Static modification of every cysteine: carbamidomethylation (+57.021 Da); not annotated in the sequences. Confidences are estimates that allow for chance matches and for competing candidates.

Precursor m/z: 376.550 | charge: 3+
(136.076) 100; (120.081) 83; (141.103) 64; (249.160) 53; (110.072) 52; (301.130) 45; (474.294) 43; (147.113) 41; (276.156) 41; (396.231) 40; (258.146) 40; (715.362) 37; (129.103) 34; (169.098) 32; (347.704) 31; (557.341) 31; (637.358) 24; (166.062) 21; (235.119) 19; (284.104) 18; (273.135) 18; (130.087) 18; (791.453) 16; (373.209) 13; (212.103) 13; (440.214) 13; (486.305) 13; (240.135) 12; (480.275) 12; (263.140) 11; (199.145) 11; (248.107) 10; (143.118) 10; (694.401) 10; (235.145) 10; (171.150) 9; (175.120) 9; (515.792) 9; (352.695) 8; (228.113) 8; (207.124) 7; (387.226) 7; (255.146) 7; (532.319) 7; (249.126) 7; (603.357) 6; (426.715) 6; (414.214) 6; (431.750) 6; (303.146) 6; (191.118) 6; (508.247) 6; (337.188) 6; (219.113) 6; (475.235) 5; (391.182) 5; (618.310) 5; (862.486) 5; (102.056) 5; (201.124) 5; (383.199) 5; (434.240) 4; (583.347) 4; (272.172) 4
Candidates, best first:
#1 PAPAPHATLPR | firm
Modified residues: none
Chemical formula: C51H82N16O13
Intensity explained: 31%
Bonds covered: 9 of 10
Measured neutral mass: 1126.628 Da
Stretches of unproven order: T8-L9
Identified fragments:
- Imm-H, 110.07
- a2, 141.10
- b2, 169.10
- y1, 175.12
- y4-17^2+, 235.15
- internal APA, 240.14
- y2-17, 255.15
- y2, 272.17
- b4, 337.19
- y6^2+, 347.70
- y7-18^2+, 387.23
- y7^2+, 396.23
- y8^2+, 431.75
- b5, 434.24
- y9^2+, 480.28
- y4, 486.31
- y10^2+, 515.79
- y5, 557.34
- y6, 694.40
- y7, 791.45
- y8, 862.49

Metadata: The sample derives from Homo sapiens. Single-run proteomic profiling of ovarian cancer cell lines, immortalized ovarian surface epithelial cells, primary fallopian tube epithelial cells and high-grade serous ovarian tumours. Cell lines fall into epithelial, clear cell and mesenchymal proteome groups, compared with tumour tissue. Recorded for this sample: material: cell line; strain: TOV112D. Ion dissociation was performed by HCD.